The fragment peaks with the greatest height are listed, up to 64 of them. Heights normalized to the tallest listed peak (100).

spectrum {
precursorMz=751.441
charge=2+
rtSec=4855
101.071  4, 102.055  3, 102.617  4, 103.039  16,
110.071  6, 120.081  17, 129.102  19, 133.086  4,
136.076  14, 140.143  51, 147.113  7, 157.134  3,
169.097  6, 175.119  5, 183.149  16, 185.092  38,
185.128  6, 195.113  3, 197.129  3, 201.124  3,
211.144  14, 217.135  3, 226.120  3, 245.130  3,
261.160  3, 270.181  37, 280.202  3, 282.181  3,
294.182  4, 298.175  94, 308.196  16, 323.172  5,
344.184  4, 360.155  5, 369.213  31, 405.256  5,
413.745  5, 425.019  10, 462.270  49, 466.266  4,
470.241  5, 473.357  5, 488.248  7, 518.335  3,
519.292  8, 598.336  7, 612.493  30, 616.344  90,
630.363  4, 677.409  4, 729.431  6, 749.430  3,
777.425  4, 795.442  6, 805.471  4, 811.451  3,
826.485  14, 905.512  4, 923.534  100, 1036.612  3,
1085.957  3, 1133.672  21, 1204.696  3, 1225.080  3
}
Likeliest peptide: (ac)-AALAPLPPLPPQFK (99%)
Molecular formula: C74H116N16O17
Explained intensity: 73%
Bonds covered: 11 of 13
Protein match: Vesicle trafficking 1 (VTA1, A0A8D0P8C3)
Protein's organism: Sus scrofa
Neutral mass: 1500.867 Da
Order taken from the database: A1-A2, P11-Q12
Assigned peaks: y1 (147.113), y2 (294.182), y4 (519.292), y5 (616.344), y6 (729.431), y7 (826.485), y7(2+) (413.745), y8 (923.534), y8(2+) (462.270), y9 (1036.612), y10 (1133.672), b2 (185.092), b3 (298.175), b4 (369.213), b5 (466.266), y1-H2O (129.102), a3 (270.181), int. AL-CO (157.134), int. AP (169.097), int. PL-CO (183.149), int. AL (185.128), int. PP (195.113), int. PL (211.144), int. PQ (226.120), int. LAP (282.181), int. PLP (308.196), int. PPQ (323.172), int. PPQF (470.241), int. PLPPL (518.335), int. PPLPPQ (630.363), Q immonium (101.071), F immonium (120.081)

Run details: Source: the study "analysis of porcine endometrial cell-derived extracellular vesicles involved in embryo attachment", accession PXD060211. Source species: Sus scrofa domesticus. The study asks how hormone treatment of primary porcine endometrial cells changes the protein cargo of their secreted extracellular vesicles and their effect on embryo attachment. Vesicles from untreated cells and from cells treated with diestrus-like estradiol plus progesterone were compared by proteomics, with three biological replicates per group. The sample: strain: primary endometrial cells; material: extracellular vesicles from cell culture medium; medium: DMEM without fetal bovine serum. The digest was prepared with trypsin. The data come from Q Exactive.